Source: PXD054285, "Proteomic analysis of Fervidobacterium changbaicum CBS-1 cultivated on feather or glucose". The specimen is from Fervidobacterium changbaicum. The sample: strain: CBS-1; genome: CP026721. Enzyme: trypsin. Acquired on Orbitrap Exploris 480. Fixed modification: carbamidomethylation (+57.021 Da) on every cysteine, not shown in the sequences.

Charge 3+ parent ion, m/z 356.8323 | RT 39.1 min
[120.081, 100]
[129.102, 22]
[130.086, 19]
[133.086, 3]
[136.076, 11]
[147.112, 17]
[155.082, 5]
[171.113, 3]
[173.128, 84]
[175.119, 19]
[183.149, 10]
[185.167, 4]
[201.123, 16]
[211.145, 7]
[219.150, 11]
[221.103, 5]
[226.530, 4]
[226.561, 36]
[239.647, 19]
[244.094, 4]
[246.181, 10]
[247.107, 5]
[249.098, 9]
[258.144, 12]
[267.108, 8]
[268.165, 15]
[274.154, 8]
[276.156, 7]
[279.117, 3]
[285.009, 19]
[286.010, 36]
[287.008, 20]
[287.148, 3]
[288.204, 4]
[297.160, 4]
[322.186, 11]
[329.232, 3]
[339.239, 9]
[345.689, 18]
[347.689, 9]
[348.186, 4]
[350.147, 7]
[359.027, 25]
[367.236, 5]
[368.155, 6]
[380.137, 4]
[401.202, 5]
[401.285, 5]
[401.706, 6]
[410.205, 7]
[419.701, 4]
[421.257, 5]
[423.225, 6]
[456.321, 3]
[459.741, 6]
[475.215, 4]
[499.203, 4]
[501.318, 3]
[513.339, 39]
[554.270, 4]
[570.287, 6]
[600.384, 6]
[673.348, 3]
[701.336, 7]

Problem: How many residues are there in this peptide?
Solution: A total of 8 residues.

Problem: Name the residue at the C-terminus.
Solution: It is lysine (K).

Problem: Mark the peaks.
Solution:
mz,ion
147.112,y1
276.156,y2
423.225,y3
570.287,y4
701.336,y5
419.701,y6++
368.155,b3
499.203,b4
129.102,y1-H2O
130.086,y1-NH3
258.144,y2-H2O
475.215,y7-H2O++
350.147,b3-H2O
120.081,imm F

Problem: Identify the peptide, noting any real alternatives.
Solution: TEHMFFEK
Certainty: 99%